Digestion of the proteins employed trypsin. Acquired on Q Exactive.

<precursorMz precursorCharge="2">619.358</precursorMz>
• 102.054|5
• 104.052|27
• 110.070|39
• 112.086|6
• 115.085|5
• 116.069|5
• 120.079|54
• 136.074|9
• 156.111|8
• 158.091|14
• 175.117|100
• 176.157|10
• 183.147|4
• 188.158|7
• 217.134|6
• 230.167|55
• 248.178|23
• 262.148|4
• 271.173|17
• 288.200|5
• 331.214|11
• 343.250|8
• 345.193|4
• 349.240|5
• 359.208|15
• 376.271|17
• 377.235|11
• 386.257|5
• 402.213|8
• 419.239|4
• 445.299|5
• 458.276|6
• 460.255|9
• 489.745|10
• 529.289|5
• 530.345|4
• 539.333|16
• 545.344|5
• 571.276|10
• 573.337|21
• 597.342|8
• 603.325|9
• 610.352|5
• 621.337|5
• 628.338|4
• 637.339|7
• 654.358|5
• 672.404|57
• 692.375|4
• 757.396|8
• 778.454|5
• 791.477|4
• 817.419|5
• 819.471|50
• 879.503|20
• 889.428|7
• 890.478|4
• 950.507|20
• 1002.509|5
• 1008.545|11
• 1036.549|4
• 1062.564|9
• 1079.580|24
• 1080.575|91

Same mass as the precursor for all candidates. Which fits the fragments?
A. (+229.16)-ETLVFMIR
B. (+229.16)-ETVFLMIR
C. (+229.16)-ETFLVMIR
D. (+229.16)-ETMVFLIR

Answer A: (+229.16)-ETLVFMIR.

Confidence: 0.99
Marked peaks: immonium E = 102.054, immonium M = 104.052, immonium R-NH3 = 112.086, immonium F = 120.079, y1-NH3+ = 158.091, y1+ = 175.117, whole tag = 230.167, y2-NH3+ = 271.173, y2+ = 288.200, a1+ = 331.214, b1+ = 359.208, y3-NH3+ = 402.213, y3+ = 419.239, b2+ = 460.255, a3+ = 545.344, b3+ = 573.337, parent-H2O++ = 610.352, b4+ = 672.404, y6+ = 778.454, a5+ = 791.477, b5+ = 819.471, y7+ = 879.503, b6+ = 950.507